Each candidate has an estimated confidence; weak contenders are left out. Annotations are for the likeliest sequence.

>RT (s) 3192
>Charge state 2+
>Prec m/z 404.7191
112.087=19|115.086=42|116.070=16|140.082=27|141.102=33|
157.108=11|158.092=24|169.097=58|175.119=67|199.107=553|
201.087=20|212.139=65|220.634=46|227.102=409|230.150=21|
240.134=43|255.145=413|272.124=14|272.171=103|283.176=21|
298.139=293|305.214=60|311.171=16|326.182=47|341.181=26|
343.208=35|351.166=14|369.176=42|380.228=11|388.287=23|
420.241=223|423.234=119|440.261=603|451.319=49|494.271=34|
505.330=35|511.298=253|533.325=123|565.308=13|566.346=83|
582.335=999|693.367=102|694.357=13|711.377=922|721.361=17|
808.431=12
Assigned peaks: 175.12 y1, 272.17 y2, 343.21 y3, 440.26 y4, 220.63 y4++, 240.13 b3, 369.18 b4, 157.11 y1-H2O, 158.09 y1-NH3, 255.15 y2-NH3, 326.18 y3-NH3, 423.23 y4-NH3, 351.17 b4-H2O, 115.09 a2, 212.14 a3, 341.18 a4, 808.43 p, 298.14 internal-APE, 112.09 R-NH3 immonium
Rank 1: AAPEPAPR [0.98]
Modified residues: none; Chemical formula: C35H57N11O11; Precursor neutral mass: 807.424 Da; Residues the ladder does not order: A1-P3

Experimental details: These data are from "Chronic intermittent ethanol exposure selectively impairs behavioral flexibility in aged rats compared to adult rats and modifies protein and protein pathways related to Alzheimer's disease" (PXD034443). The sample was taken from Rattus norvegicus. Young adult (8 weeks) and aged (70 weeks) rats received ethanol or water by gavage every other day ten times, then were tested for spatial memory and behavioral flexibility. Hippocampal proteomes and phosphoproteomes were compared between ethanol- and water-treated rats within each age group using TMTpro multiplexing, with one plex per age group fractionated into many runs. Sample conditions: material: hippocampus; time: young adult (8 weeks old at start); tmt mix: ethanol gavage and water gavage rats; fraction: 24. Peptides were generated by digestion with trypsin. Spectra from Q Exactive HF.